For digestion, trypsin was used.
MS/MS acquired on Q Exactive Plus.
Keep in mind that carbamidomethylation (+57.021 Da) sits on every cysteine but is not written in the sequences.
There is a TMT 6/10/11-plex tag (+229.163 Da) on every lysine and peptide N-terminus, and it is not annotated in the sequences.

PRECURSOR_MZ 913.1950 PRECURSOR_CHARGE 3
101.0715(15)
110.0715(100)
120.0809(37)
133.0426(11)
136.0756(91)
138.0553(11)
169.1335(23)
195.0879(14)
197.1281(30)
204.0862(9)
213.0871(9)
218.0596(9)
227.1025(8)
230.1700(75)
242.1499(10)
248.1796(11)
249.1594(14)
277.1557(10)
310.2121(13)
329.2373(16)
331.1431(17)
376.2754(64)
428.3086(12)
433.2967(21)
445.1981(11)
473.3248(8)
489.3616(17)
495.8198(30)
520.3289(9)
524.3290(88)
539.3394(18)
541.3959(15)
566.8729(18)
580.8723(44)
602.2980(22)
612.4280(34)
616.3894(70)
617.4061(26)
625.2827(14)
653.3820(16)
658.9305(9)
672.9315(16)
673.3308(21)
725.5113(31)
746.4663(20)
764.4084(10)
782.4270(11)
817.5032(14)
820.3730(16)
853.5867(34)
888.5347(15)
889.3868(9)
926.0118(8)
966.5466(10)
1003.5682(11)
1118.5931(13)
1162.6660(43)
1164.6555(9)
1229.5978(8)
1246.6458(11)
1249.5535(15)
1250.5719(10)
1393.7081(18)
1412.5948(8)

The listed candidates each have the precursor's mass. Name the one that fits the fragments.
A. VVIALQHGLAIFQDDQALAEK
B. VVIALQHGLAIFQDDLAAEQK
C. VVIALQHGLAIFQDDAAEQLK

Pick C, VVIALQHGLAIFQDDAAEQLK.

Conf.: 0.99
Fragment assignments:
* 101.0715 = imm Q
* 110.0715 = imm H
* 120.0809 = imm F
* 195.0879 = int(HG)
* 230.1700 = whole tag
* 242.1499 = int(LQ)
* 329.2373 = b1
* 376.2754 = y1
* 428.3086 = b2
* 489.3616 = y2
* 495.8198 = b7^2+
* 524.3290 = b8^2+
* 541.3959 = b3
* 580.8723 = b9^2+
* 612.4280 = b4
* 616.3894 = b10^2+
* 617.4061 = y3
* 672.9315 = b11^2+
* 725.5113 = b5
* 746.4663 = y4
* 817.5032 = y5
* 853.5867 = b6
* 888.5347 = y6
* 1003.5682 = y7
* 1118.5931 = y8
* 1229.5978 = y9-NH3
* 1246.6458 = y9
* 1393.7081 = y10